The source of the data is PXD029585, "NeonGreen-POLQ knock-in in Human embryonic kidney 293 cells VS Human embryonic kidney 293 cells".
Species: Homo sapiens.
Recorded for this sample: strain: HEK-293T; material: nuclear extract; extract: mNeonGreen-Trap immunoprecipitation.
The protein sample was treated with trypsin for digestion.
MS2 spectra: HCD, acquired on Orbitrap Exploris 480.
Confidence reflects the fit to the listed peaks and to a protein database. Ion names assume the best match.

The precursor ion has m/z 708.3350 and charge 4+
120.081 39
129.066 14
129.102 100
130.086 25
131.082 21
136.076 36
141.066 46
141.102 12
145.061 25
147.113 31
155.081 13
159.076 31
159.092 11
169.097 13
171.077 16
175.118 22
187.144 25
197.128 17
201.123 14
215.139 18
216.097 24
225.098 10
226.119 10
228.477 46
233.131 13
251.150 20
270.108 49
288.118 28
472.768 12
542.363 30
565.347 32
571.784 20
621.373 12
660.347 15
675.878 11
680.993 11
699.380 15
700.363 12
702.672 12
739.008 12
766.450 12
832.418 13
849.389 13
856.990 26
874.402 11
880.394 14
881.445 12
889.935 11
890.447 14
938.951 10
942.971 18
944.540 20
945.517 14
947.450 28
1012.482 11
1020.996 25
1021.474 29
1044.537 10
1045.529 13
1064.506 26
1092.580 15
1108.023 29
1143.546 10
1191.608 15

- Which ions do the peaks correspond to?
  147.113,y1
542.363,y5
766.450,y7
1044.537,y9
1191.608,y10
660.347,y11 2+
832.418,y14 2+
889.935,y15 2+
947.450,y16 2+
1020.996,y17 2+
680.993,y17 3+
1064.506,y18 2+
1108.023,y19 2+
739.008,y19 3+
1143.546,y20 2+
159.076,b2
288.118,b3
129.102,y1-H2O
130.086,y1-NH3
938.951,y16-NH3 2+
1012.482,y17-NH3 2+
141.066,b2-H2O
270.108,b3-H2O
131.082,a2
129.066,int GA
145.061,int SG
197.128,int PV
201.123,int LS
216.097,int TN
225.098,int SH
120.081,immonium F
136.076,immonium Y

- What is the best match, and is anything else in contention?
  GTELSGASSFDDTNEKFYDSHPVAKK (prob. 0.99)

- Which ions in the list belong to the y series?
  y1, y5, y7, y9, y10, y11, y14, y15, y16, y17, y18, y19 and y20.

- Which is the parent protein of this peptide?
  Zinc finger BED domain-containing protein 4 (ZBED4, O75132), residues 632 to 657.